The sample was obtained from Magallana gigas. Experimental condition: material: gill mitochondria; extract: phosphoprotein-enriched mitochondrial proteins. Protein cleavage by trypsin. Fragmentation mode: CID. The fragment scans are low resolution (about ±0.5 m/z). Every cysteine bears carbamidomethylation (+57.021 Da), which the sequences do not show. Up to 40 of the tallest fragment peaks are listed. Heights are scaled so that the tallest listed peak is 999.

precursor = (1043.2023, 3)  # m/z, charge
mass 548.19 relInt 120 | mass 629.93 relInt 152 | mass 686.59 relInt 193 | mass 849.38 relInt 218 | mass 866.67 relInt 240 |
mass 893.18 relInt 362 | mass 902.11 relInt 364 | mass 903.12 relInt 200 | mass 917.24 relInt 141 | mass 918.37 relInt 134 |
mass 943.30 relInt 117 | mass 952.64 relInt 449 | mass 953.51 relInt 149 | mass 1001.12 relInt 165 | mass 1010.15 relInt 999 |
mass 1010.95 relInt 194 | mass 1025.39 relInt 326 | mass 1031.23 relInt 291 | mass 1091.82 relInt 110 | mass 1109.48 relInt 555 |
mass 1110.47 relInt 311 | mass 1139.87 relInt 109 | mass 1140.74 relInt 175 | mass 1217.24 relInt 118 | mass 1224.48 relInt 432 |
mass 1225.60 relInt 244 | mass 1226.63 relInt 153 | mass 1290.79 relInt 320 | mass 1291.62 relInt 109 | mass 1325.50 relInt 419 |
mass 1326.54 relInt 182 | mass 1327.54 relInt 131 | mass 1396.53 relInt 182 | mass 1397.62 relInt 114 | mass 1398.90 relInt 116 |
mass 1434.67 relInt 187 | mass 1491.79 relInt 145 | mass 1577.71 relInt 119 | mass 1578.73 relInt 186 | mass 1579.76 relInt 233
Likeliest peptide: GGRPGLVPQIAVLITDGSATDPYTAESEANK (low); alternatively GGRPGLVPQIAVLLTDGSATDPYTAESEANK (very low)
Peak assignments (top candidate): 548.19 [y5], 629.93 [b13++], 686.59 [b14++], 849.38 [y8], 866.67 [b18++], 893.18 [b19-H2O++], 902.11 [b19++], 952.64 [b20++], 1001.12 [b21-H2O++], 1010.15 [b21++], 1109.48 [y10], 1110.47 [y10 isotope], 1139.87 [b23++], 1217.24 [b25-H2O++], 1224.48 [y11], 1225.60 [y11 isotope], 1290.79 [b26++], 1325.50 [y12], 1326.54 [y12 isotope], 1396.53 [y13], 1397.62 [y13 isotope], 1398.90 [b28++], 1434.67 [b29++]